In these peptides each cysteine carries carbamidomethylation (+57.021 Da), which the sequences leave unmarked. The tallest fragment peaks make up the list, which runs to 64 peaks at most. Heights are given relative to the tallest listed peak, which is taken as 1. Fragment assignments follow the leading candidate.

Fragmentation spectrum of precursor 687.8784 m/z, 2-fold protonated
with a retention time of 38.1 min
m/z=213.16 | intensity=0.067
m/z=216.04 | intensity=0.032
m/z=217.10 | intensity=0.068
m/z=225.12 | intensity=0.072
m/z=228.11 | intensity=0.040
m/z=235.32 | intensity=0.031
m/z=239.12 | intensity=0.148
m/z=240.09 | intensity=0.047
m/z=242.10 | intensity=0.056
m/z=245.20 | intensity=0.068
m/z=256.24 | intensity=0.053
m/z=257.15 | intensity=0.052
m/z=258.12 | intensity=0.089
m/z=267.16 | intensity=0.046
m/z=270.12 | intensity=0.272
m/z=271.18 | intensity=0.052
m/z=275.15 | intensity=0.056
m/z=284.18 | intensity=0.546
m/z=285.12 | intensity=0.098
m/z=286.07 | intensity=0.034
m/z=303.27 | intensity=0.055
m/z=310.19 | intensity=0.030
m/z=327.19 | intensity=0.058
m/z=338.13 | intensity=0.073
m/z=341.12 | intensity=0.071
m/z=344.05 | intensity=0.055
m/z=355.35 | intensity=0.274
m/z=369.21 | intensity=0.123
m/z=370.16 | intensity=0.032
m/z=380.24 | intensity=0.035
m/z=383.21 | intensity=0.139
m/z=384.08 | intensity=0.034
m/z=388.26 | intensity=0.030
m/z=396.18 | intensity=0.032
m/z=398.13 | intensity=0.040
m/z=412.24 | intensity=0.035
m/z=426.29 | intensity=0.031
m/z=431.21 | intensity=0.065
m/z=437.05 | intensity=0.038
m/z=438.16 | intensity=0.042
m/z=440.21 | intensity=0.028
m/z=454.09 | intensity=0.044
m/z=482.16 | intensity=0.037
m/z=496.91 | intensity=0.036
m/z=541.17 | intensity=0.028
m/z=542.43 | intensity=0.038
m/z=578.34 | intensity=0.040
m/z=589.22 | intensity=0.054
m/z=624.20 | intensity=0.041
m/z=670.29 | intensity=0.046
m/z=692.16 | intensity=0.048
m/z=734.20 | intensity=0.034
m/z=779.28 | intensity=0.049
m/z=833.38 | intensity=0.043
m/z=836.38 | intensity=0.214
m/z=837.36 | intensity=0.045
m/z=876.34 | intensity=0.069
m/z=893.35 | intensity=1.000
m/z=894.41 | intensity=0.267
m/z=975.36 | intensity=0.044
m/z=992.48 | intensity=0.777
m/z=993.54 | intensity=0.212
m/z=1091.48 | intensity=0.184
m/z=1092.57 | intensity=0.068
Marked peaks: [(303.27, "y2 +QR"), (431.21, "y3 +Q"), (836.38, "y7"), (893.35, "y8 +G"), (992.48, "y9 +V"), (1091.48, "y10 +V"), (284.18, "b3 +IGL"), (383.21, "b4 +V"), (876.34, "y8-NH3"), (256.24, "a3"), (355.35, "a4"), (384.08, "b4 iso1"), (837.36, "y7 iso1"), (894.41, "y8 iso1"), (993.54, "y9 iso1"), (1092.57, "y10 iso1")]
Match: IGLVVGGSNFQQR, probability 99%
Formula: C60H99N19O18 | Theoretical neutral mass: 1373.7415 Da | Bonds covered: 6 of 12 | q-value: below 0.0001 | Source protein: Polyketide biosynthesis malonyl-ACP decarboxylase PksF (pksF, P40804) | Protein's organism: Bacillus subtilis | Measured neutral mass: 1373.742 Da | Order not shown by the fragments: I1-L3, G7-F10, Q12-R13

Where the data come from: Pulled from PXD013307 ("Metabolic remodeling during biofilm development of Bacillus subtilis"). In terms of species, the sample is from Bacillus subtilis subsp. subtilis NCIB 3610 = ATCC 6051 = DSM 10. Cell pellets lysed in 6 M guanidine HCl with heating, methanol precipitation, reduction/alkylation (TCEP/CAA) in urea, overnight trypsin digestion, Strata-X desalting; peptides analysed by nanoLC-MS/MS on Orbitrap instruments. Recorded for this sample: strain: NCIB 3610; material: pellicle biofilm cells; time: 32 h. The protein sample was treated with trypsin for digestion. Ions fragmented via HCD. Expect fragment mass errors of up to 0.5 m/z.